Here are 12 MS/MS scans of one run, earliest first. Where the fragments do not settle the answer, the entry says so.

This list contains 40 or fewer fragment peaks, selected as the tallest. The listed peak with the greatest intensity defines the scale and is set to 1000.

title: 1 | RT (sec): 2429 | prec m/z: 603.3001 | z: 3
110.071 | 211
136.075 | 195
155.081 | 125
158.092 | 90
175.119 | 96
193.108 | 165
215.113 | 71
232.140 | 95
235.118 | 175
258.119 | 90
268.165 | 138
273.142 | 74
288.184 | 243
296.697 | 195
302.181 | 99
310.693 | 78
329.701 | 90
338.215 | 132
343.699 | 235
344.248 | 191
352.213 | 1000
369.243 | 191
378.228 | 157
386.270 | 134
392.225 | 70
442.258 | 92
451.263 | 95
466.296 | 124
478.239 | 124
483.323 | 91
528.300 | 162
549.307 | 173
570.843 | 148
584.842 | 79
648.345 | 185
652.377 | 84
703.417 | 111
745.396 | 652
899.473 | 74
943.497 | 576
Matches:
  [+229.1629]-RPHT[+79.9663]PTPGIYM[+15.9949]GR	confident, 98%
Molecular formula: C73[13C]4H124N22[15N]O23PS | Share of listed intensity explained: 62% | Bonds covered: 5 of 12
Peak assignments:
- 352.213: b4-H3PO4²⁺
- 745.396: y7-CH4SO
- 943.497: y9-CH4SO
- 110.071: immonium H
- 136.075: immonium Y
- 648.345: y6-CH4SO
- 528.300: b8-H3PO4²⁺
- 268.165: internal PGI
- 386.270: b1
- 478.239: y4-CH4SO
- 466.296: b2-NH3
- 703.417: b4-H3PO4
- 302.181: b3-NH3²⁺
- 175.119: y1
- 232.140: y2
- 451.263: b6-H3PO4²⁺
- 483.323: b2
- 158.092: y1-NH3
- 584.842: b9-H3PO4²⁺
- 310.693: b3²⁺
- 215.113: y2-NH3

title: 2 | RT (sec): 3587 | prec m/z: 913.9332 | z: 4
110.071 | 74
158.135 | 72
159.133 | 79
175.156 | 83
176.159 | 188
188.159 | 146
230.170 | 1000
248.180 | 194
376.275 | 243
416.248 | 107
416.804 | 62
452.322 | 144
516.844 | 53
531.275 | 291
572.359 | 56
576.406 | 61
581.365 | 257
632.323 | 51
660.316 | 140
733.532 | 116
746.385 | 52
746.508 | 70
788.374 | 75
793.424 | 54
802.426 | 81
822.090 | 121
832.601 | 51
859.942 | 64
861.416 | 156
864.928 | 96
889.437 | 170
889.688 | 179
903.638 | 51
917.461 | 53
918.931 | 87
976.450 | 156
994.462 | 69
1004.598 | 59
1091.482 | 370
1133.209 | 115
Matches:
  [+229.1629]-WDEQTSNTK[+229.1629]GDDDEES[+79.9663]DEEAVK[+229.1629]K[+229.1629] picked at isotope +1	confident, 98%
Molecular formula: C139[13C]16H244N33[15N]4O61P | Share of listed intensity explained: 55% | Bonds covered: 11 of 22
Peak assignments:
- 230.170: intact tag
- 531.275: b2
- 581.365: y6²⁺
- 376.275: y1
- 976.450: b6
- 452.322: y4²⁺
- 660.316: b3
- 733.532: y2
- 416.248: b1
- 802.426: y10-H3PO4²⁺
- 788.374: b4
- 859.942: y11-H3PO4²⁺
- 416.804: y3²⁺
- 572.359: y6-H2O²⁺
- 917.461: y12-H3PO4²⁺
- 516.844: y5²⁺
- 903.638: y4
- 632.323: a3
- 832.601: y3

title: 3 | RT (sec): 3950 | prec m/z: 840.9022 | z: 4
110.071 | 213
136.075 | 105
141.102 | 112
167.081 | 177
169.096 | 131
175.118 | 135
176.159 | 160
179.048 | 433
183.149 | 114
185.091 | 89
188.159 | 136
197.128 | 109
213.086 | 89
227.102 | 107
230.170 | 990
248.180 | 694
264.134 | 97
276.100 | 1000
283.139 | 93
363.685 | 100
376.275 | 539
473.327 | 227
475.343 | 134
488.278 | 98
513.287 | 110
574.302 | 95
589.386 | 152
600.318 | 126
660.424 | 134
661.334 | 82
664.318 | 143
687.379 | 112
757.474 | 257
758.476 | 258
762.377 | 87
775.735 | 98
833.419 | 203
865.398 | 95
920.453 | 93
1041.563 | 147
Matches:
  [+229.1629]-AEGSSTASS[+79.9663]GSQLAEGK[+229.1629]GSQMGTVQPIPC[+57.0215]	tentative, 45%
  [+229.1629]-AEGSSTASSGS[+79.9663]QLAEGK[+229.1629]GSQMGTVQPIPC[+57.0215]	doubtful, 25%
  [+229.1629]-AEGSSTASSGSQLAEGK[+229.1629]GS[+79.9663]QMGTVQPIPC[+57.0215]	doubtful, 10%
  [+229.1629]-AEGSSTASSGSQLAEGK[+229.1629]GSQMGT[+79.9663]VQPIPC[+57.0215]	doubtful, 5%
Peak assignments under the best match:
- 276.100: y2
- 230.170: intact tag
- 179.048: y1
- 833.419: b7
- 574.302: b4
- 920.453: b8
- 762.377: b6
- 661.334: b5

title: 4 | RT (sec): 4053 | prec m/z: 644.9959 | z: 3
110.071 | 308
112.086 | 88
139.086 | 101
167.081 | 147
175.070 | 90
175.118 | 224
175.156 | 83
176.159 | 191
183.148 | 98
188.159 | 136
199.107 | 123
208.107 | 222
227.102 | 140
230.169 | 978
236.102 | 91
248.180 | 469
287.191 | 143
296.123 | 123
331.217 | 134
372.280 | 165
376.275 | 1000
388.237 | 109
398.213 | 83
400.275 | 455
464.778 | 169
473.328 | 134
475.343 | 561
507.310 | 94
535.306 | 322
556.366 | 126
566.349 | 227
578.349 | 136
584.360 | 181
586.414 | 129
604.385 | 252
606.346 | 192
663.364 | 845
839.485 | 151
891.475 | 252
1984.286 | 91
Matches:
  [+229.1629]-TGFAGIDSSS[+79.9663]PEVK[+229.1629]	tentative, 60%
  [+229.1629]-TGFAGIDS[+79.9663]SSPEVK[+229.1629]	doubtful, 20%
  [+229.1629]-TGFAGIDSS[+79.9663]SPEVK[+229.1629]	doubtful, 20%
Peak assignments under the best match:
- 376.275: y1
- 230.169: intact tag
- 663.364: b5
- 475.343: y2
- 535.306: b3
- 604.385: y3
- 891.475: b7
- 606.346: b4
- 578.349: a4
- 331.217: b1
- 388.237: b2
- 507.310: a3

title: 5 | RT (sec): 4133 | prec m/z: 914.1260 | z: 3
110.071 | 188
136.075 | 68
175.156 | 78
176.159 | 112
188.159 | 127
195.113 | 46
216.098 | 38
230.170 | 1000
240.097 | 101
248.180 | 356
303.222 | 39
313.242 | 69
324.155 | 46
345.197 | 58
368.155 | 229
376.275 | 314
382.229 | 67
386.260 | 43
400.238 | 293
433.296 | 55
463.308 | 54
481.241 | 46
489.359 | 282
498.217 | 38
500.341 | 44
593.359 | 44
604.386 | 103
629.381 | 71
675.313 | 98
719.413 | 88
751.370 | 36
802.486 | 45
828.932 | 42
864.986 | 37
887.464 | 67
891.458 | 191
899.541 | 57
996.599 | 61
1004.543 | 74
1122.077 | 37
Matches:
  [+229.1629]-TS[+79.9663]PRPPEGGLGYSQLGDDDLK[+229.1629]	leaning, 80%
  [+229.1629]-T[+79.9663]SPRPPEGGLGYSQLGDDDLK[+229.1629]	doubtful, 5%
Peak assignments under the best match:
- 230.170: intact tag
- 376.275: y1
- 400.238: b2-H3PO4
- 489.359: y2
- 891.458: y6
- 604.386: y3
- 719.413: y4
- 1004.543: y7
- 136.075: immonium Y
- 324.155: internal PPE
- 303.222: a1
- 498.217: b2
- 1122.077: y19²⁺
- 751.370: b4

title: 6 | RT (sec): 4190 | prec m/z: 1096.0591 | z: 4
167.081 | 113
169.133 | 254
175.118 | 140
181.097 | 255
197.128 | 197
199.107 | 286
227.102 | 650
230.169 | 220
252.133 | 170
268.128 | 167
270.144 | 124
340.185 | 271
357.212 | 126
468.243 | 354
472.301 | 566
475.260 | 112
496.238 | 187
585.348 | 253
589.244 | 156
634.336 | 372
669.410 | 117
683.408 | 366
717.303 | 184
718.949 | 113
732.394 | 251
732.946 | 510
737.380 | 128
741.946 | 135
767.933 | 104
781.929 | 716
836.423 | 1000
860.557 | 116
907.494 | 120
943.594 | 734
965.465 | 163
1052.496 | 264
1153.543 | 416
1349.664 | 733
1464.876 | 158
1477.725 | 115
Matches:
  [+229.1629]-SSVK[+229.1629]T[+79.9663]PETVVPAAPELQPSTSTDQPVTPEPTS[+79.9663]RATR picked at isotope +1	doubtful, 10%
  [+229.1629]-SSVK[+229.1629]T[+79.9663]PETVVPAAPELQPSTSTDQPVT[+79.9663]PEPTSRATR picked at isotope +1	doubtful, 10%
  [+229.1629]-SSVK[+229.1629]T[+79.9663]PETVVPAAPELQPSTSTDQPVTPEPTSRAT[+79.9663]R picked at isotope +1	doubtful, 5%
  [+229.1629]-SSVK[+229.1629]T[+79.9663]PETVVPAAPELQPSTSTDQPVTPEPT[+79.9663]SRATR picked at isotope +1	doubtful, 5%
Peak assignments under the best match:
- 943.594: b5-H3PO4
- 472.301: b5-H3PO4²⁺
- 634.336: b7²⁺
- 585.348: b7-H3PO4²⁺
- 230.169: intact tag
- 175.118: y1
- 860.557: b4

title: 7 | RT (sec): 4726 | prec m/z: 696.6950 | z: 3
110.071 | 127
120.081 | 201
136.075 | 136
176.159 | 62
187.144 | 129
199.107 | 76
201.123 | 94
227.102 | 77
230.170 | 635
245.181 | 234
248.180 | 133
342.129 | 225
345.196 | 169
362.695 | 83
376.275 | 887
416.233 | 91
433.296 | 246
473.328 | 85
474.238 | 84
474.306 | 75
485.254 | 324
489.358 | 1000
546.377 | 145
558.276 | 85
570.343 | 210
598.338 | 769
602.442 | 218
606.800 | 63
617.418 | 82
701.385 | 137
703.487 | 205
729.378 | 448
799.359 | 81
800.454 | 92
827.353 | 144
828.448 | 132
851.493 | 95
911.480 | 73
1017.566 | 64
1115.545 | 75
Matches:
  [+229.1629]-DAS[+79.9663]LMVTNDGATILK[+229.1629] picked at isotope +1	leaning, 75%
Peak assignments:
- 489.358: y2
- 376.275: y1
- 598.338: b4-H3PO4
- 230.170: intact tag
- 729.378: b5-H3PO4
- 485.254: b3-H3PO4
- 245.181: y2²⁺
- 602.442: y3
- 703.487: y4
- 345.196: b1
- 827.353: b5
- 828.448: b6-H3PO4
- 201.123: internal VT
- 416.233: b2
- 799.359: a5

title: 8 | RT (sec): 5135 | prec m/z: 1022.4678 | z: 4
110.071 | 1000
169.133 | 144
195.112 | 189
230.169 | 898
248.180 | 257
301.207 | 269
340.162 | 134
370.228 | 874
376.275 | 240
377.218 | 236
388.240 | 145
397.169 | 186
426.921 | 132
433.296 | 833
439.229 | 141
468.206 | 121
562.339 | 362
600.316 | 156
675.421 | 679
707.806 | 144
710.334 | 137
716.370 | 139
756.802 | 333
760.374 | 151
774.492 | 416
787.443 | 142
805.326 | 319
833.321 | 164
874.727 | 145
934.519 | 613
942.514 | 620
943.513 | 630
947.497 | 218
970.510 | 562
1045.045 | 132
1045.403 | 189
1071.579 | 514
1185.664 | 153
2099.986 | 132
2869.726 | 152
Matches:
  [+229.1629]-ASPDS[+79.9663]SSC[+57.0215]GERS[+79.9663]PPPPPPPPSDEALLHC[+57.0215]VLEGK[+229.1629] picked at isotope +1	doubtful, 35%
  [+229.1629]-ASPDSS[+79.9663]SC[+57.0215]GERS[+79.9663]PPPPPPPPSDEALLHC[+57.0215]VLEGK[+229.1629] picked at isotope +1	doubtful, 20%
  [+229.1629]-ASPDSSS[+79.9663]C[+57.0215]GERS[+79.9663]PPPPPPPPSDEALLHC[+57.0215]VLEGK[+229.1629] picked at isotope +1	doubtful, 10%
  [+229.1629]-ASPDS[+79.9663]S[+79.9663]SC[+57.0215]GERSPPPPPPPPSDEALLHC[+57.0215]VLEGK[+229.1629] picked at isotope +1	doubtful, 5%
Peak assignments under the best match:
- 110.071: immonium H
- 230.169: intact tag
- 370.228: b2-H2O
- 433.296: y2
- 675.421: y4
- 934.519: y6
- 1071.579: y7
- 774.492: y5
- 562.339: y3
- 756.802: b12-H3PO4²⁺
- 805.326: b13-H3PO4²⁺
- 301.207: b1
- 376.275: y1
- 947.497: y15²⁺
- 195.112: internal PP
- 397.169: internal PPSD
- 600.316: b4
- 388.240: b2

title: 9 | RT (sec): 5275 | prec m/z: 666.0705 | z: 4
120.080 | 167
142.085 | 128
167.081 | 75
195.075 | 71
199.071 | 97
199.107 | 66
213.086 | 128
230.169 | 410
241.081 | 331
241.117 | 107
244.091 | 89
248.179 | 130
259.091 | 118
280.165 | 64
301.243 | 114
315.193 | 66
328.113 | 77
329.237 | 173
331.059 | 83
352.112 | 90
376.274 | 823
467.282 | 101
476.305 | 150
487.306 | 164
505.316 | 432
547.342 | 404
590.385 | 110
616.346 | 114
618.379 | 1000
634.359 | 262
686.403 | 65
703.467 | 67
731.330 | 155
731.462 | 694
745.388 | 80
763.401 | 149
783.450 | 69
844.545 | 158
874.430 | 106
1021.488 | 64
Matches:
  [+229.1629]-VFAALIQDQS[+79.9663]EEEEEEEK[+229.1629]	confident, 99%
Molecular formula: C106[13C]8H180N23[15N]2O45P | Share of listed intensity explained: 80% | Bonds covered: 11 of 17
Peak assignments:
- 618.379: b4
- 376.274: y1
- 731.462: b5
- 505.316: y2
- 230.169: intact tag
- 547.342: b3
- 241.081: internal EE-H2O
- 634.359: y3
- 329.237: b1
- 120.080: immonium F
- 487.306: y2-H2O
- 844.545: b6
- 476.305: b2
- 763.401: y4
- 259.091: internal EE
- 301.243: a1
- 616.346: y3-H2O
- 590.385: a4
- 874.430: y5-H2O
- 244.091: internal QD
- 745.388: y4-H2O
- 703.467: a5
- 1021.488: y6

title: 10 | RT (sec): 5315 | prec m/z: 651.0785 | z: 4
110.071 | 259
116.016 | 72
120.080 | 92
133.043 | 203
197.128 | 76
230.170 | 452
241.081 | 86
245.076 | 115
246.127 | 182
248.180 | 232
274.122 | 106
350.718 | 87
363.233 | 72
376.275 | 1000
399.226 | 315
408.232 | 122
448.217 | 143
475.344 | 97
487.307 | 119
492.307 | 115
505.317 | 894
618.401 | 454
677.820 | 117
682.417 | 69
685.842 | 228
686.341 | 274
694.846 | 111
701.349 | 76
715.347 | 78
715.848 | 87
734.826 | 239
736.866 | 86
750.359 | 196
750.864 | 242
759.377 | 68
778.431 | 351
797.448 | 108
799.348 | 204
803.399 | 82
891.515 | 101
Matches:
  [+229.1629]-LNRSN[+0.9840]S[+79.9663]ELEDEILC[+57.0215]LEK[+229.1629]	fairly confident, 85%
Molecular formula: C101[13C]8H184N25[15N]2O41PS | Share of listed intensity explained: 76% | Bonds covered: 9 of 16
Peak assignments:
- 376.275: y1
- 505.317: y2
- 618.401: y3
- 230.170: intact tag
- 778.431: y4
- 399.226: b5-H2O²⁺
- 686.341: b10-H3PO4²⁺ isotope
- 750.864: b11-H3PO4²⁺ isotope
- 734.826: b10²⁺
- 685.842: b10-H3PO4²⁺
- 799.348: b11²⁺
- 133.043: immonium C(cam)
- 750.359: b11-H3PO4²⁺
- 246.127: internal LC[+57.0215]-CO
- 408.232: b5²⁺
- 487.307: y2-H2O
- 245.076: internal ED
- 797.448: b5-H2O
- 274.122: internal LC[+57.0215]
- 891.515: y5
- 350.718: b4²⁺
- 682.417: b4-H2O

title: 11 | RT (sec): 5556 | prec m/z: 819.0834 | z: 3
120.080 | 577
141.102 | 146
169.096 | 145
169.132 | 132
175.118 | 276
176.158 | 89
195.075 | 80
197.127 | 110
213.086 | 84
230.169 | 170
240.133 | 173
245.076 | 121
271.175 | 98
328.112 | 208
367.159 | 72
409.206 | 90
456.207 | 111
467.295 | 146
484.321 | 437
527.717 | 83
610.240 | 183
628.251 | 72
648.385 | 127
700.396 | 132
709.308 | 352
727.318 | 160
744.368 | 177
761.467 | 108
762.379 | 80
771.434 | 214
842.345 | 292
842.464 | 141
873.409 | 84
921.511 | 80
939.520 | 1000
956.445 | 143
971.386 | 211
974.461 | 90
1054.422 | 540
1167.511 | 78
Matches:
  [+229.1629]-SS[+79.9663]GSVDETLFALPAASEPVIR	leaning, 80%
  [+229.1629]-S[+79.9663]SGSVDETLFALPAASEPVIR	doubtful, 15%
Peak assignments under the best match:
- 939.520: y9
- 120.080: immonium F
- 1054.422: b8-H2O
- 484.321: y4
- 709.308: b5-H2O
- 842.345: b6
- 175.118: y1
- 771.434: y7
- 971.386: b7
- 610.240: b4-H2O
- 744.368: b6-H3PO4
- 240.133: internal PAA
- 230.169: intact tag
- 727.318: b5
- 141.102: internal PA-CO
- 467.295: y4-NH3
- 169.096: internal PA
- 842.464: y8
- 700.396: y6
- 169.132: internal PV-CO
- 245.076: internal DE
- 456.207: a2
- 197.127: internal PV
- 271.175: y2-NH3
- 974.461: b8-H3PO4
- 873.409: b7-H3PO4
- 921.511: y9-H2O
- 1167.511: b9-H2O
- 628.251: b4

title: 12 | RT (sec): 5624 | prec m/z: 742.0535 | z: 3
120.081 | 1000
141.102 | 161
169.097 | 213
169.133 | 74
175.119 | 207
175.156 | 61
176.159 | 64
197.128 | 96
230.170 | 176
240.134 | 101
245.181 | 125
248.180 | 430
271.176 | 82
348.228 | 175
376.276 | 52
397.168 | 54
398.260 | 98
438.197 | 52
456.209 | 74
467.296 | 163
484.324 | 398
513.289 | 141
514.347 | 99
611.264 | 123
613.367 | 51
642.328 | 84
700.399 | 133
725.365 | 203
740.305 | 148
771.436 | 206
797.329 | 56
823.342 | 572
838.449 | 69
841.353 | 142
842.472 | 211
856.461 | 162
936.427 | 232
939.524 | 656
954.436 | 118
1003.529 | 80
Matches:
  [+229.1629]-S[+79.9663]VDETLFALPAASEPVIR	confident, 99%
Molecular formula: C94[13C]4H160N22[15N]O33P | Share of listed intensity explained: 81% | Bonds covered: 12 of 17
Peak assignments:
- 120.081: immonium F
- 939.524: y9
- 823.342: b5-H2O
- 484.324: y4
- 936.427: b6-H2O
- 169.097: internal PA
- 842.472: y8
- 175.119: y1
- 771.436: y7
- 230.170: intact tag
- 467.296: y4-NH3
- 856.461: b6-H3PO4
- 141.102: internal PA-CO
- 740.305: b4
- 841.353: b5
- 513.289: b3-H3PO4
- 700.399: y6
- 611.264: b3
- 954.436: b6
- 240.134: internal PAA
- 398.260: b2-H3PO4
- 197.128: internal PV
- 642.328: b4-H3PO4
- 271.176: y2-NH3
- 1003.529: b7-H3PO4
- 169.133: internal PV-CO
- 456.209: internal PAASE
- 397.168: b1
- 613.367: y5

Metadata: Taxonomy: Homo sapiens. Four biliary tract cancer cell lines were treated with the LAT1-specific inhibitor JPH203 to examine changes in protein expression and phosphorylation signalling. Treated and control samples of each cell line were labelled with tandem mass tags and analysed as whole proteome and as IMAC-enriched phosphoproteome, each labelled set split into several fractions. Sample details: strain: KKU-213; material: biliary tract cancer cells; extract: IMAC phosphopeptide enrichment. Digested with trypsin. What were the spectra measured on? Q Exactive.